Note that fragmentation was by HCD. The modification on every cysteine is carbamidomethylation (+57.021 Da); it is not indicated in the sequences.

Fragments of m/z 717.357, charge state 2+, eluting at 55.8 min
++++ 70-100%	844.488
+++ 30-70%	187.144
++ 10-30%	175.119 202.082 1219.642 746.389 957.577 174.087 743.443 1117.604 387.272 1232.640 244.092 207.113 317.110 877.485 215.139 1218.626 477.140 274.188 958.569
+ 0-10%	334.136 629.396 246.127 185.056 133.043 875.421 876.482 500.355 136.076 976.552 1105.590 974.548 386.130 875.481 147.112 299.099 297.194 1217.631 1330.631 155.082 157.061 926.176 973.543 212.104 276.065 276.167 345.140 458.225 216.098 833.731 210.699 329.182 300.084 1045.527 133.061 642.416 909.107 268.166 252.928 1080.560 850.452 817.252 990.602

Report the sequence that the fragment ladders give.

Neutral precursor mass: 1432.699 Da, from m/z 717.357 at charge 2+.

Reading from the C-terminal end, the y series starts at water plus a proton (19.018):
y1 175.119: +156.101 = R
y2 274.188: +99.069 = V
y3 387.272: +113.084 = L/I
y4 500.355: +113.083 = L/I
y5 629.396: +129.041 = E
y6 743.443: +114.047 = N
y7 844.488: +101.045 = T
y8 957.577: +113.089 = L/I
y9 1117.604: +160.027 = C(+57.02)
y10 1232.640: +115.036 = D
MH+ minus the last y ion: 201.07 = a gap that fits N + S (order open)

b ions, from the N-terminus, starting at a proton (1.007):
b2 202.082: +201.075 = a gap that fits N + S (order open)
b3 317.110: +115.028 = D
b4 477.140: +160.030 = C(+57.02)

That gives [201.075]DCLTNELLVR; these steps do not settle the rest. L is written for L/I.

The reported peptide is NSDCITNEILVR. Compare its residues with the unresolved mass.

201.075: NS, 201.075 by calculation
Peptide mass: 1432.698 Da (calculated).

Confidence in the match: 0.99
Fragment assignments: {"imm C(cam)": 133.043, "a2": 174.087, "y1": 175.119, "b2-NH3": 185.056, "int(IT-CO)": 187.144, "b2": 202.082, "int(IT)": 215.139, "int(TN)": 216.098, "int(NE)": 244.092, "y2": 274.188, "int(DC)": 276.065, "b3-H2O": 299.099, "b3-NH3": 300.084, "b3": 317.110, "int(ITN)": 329.182, "int(TNE)": 345.140, "y3": 387.272, "int(ITNE)": 458.225, "b4": 477.140, "y4": 500.355, "y5": 629.396, "y6": 743.443, "y7": 844.488, "y8": 957.577, "y9": 1117.604, "y10": 1232.640}